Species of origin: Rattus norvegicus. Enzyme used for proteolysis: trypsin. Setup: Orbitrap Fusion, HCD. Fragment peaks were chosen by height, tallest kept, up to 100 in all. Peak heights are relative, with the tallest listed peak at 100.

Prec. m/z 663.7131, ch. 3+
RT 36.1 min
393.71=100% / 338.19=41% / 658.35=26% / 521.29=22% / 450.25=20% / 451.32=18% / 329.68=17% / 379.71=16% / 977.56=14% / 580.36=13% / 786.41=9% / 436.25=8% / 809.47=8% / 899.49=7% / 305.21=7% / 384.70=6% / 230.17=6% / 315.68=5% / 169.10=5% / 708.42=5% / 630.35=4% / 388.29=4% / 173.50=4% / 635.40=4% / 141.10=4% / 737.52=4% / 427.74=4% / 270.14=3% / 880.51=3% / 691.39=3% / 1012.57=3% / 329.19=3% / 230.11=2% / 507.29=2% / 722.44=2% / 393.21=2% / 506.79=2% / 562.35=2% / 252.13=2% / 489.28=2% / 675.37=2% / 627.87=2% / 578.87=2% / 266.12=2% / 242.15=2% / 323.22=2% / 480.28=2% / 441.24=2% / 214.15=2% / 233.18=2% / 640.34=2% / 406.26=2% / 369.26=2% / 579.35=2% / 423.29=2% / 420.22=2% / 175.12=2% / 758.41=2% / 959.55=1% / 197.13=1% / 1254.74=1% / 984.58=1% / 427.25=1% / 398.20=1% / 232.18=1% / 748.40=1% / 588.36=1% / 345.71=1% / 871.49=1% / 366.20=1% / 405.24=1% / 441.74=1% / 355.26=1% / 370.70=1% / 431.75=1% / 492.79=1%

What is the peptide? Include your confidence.
(+304.21)-TDHQLLPATQEK(+304.21) 0.99

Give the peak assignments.
b_4++ = 393.71, b_3 = 658.35, b_2 = 521.29, b_5++ = 450.25, y_1 = 451.32, b_3++ = 329.68, y_6 = 977.56, y_2 = 580.36, b_4 = 786.41, y_4 = 809.47, b_5 = 899.49, whole tag = 305.21, b_4-H2O++ = 384.70, PA internal = 169.10, y_3 = 708.42, a_3 = 630.35, PA-CO internal = 141.10, PAT internal = 270.14, y_5 = 880.51, y_3-NH3 = 691.39, b_6 = 1012.57, TQ internal = 230.11, b_6++ M+1 = 507.29, b_6++ = 506.79, y_2-H2O = 562.35, PAT-H2O internal = 252.13, y_6++ = 489.28, HQ internal = 266.12, QL internal = 242.15, y_6-H2O++ = 480.28, b_5-H2O++ = 441.24, QL-CO internal = 214.15, b_3-H2O = 640.34, b_1 = 406.26, a_4 = 758.41, y_6-H2O = 959.55, a_6 = 984.58, PATQ internal = 398.20, y_3-H2O++ = 345.71, a_5 = 871.49, y_4++ = 405.24, b_5-NH3++ = 441.74, y_5-H2O++ = 431.75

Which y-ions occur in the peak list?
y1, y2, y3, y4, y5 and y6.

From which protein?
threonine--tRNA ligase (Tars3, A0A8I6AAW1), residues 132 to 143.

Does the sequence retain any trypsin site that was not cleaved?
None.